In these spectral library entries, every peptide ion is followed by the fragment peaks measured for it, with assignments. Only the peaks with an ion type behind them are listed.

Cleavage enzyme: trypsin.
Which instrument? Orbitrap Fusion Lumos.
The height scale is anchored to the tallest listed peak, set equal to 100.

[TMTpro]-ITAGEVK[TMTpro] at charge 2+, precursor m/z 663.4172
305.214(50) (tag ion)
390.303(51) (a1+)
418.298(100) (b1+)
451.319(93) (y1+)
519.345(42) (b2+)
550.387(53) (y2+)
562.390(6) (a3+)
572.373(10) (b3-H2O+)
590.383(32) (b3+)
647.407(17) (b4+)
654.416(12) (parent-H2O++)
679.434(12) (y3+)
736.451(52) (y4+)
776.446(78) (b5+)
807.490(39) (y5+)
847.525(8) (a6+)
875.515(51) (b6+)
908.534(94) (y6+)
How sure: fairly high
Lower-ranked matches: [TMTpro]-LTAGEVK[TMTpro], very low

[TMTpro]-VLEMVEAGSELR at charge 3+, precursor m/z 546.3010
175.119(11) (y1+)
201.123(3) (internal VE-CO)
203.121(3) (internal MV-CO)
229.118(4) (internal VE)
231.116(2) (internal MV)
256.093(2) (internal GSE-H2O)
271.177(4) (y2-NH3+)
274.103(3) (internal GSE)
288.203(18) (y2+)
305.214(4) (tag ion)
345.141(2) (internal EAGS)
376.288(5) (a1+)
404.282(23) (b1+)
417.245(3) (y3+)
489.371(1) (a2+)
504.276(7) (y4+)
517.366(22) (b2+)
544.273(2) (y5-NH3+)
561.298(40) (y5+)
614.325(2) (y6-H2O+)
615.310(2) (y6-NH3+)
618.413(9) (a3+)
632.335(46) (y6+)
646.409(100) (b3+)
743.367(11) (y7-H2O+)
749.453(6) (a4+)
759.440(1) (b4-H2O+)
761.377(51) (y7+)
777.449(70) (b4+)
848.521(1) (a5+)
860.447(12) (y8+)
876.517(9) (b5+)
991.489(2) (y9+)
1005.560(2) (b6+)
How sure: high